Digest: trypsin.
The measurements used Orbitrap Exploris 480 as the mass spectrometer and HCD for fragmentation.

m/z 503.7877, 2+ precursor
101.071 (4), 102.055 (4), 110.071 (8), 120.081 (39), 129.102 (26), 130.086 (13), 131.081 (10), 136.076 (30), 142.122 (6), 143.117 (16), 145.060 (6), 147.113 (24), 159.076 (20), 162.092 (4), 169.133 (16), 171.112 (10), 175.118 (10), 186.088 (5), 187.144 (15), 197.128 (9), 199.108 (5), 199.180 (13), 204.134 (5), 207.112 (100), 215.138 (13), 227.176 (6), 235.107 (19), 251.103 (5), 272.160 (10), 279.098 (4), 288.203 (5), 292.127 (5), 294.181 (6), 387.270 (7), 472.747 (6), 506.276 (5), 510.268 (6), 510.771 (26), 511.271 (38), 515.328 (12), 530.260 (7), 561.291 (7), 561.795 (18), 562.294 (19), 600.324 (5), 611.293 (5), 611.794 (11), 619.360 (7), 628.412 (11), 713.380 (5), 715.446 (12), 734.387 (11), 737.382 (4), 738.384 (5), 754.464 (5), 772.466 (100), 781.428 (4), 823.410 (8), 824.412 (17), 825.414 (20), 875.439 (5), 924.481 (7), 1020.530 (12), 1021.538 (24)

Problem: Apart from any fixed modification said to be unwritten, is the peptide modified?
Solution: No modification to report.

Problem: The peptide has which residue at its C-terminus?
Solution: That is arginine (R).

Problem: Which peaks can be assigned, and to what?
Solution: 175.118 y1; 288.203 y2; 387.270 y3; 515.328 y4; 628.412 y5; 715.446 y6; 772.466 y7; 235.107 b2; 292.127 b3; 207.112 a2; 101.071 Q immonium; 120.081 F immonium

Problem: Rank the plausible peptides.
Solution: SFGSLQVLR
Match confidence: 99%

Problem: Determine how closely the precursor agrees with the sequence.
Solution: m/z (calc) = 503.7876; error = +0.1 ppm.

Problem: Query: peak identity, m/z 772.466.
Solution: The peak at m/z 772.466 is y7: the last 7 residues (GSLQVLR), charge 1+.

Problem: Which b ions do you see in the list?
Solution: b2 and b3.